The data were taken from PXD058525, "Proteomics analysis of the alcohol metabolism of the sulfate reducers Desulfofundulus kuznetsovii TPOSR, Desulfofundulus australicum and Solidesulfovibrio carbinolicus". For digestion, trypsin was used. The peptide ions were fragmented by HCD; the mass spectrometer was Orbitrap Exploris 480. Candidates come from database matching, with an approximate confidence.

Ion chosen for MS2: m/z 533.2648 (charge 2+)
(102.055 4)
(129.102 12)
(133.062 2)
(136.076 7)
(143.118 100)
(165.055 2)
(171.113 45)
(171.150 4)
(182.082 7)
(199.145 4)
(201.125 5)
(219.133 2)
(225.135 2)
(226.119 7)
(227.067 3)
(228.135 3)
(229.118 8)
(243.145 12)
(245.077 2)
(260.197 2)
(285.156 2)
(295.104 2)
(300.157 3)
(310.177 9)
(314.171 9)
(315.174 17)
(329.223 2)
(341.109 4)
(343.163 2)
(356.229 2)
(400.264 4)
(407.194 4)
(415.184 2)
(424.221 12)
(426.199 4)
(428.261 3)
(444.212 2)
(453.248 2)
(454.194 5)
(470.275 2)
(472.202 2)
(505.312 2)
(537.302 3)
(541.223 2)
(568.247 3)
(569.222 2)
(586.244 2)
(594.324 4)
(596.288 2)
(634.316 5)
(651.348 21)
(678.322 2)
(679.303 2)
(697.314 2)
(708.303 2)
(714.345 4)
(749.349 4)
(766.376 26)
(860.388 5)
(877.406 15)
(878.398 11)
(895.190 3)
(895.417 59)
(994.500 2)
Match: AVEDGGLNKY
Probability: 99%
Molecular formula: C46H72N12O17
Precursor mass error: +1.1 ppm
Explained intensity: 76%
Cleavages seen: 8 of 9
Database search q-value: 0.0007
Stretches of unproven order: A1-V2
Ion assignments: 102.055 E immonium, 136.076 Y immonium, 143.118 a2, 171.113 b2, 182.082 y1, 201.125 internal VE-CO, 227.067 internal ED-H2O, 228.135 internal LN, 229.118 internal VE, 243.145 internal NK, 245.077 internal ED, 285.156 internal GLN, 300.157 b3, 310.177 y2, 343.163 internal DGGL, 356.229 internal LNK, 407.194 y3-NH3, 415.184 b4, 424.221 y3, 444.212 a5, 454.194 b5-H2O, 472.202 b5, 537.302 y4, 594.324 y5, 634.316 y6-NH3, 651.348 y6, 749.349 y7-NH3, 766.376 y7, 877.406 y8-H2O, 878.398 y8-NH3, 895.417 y8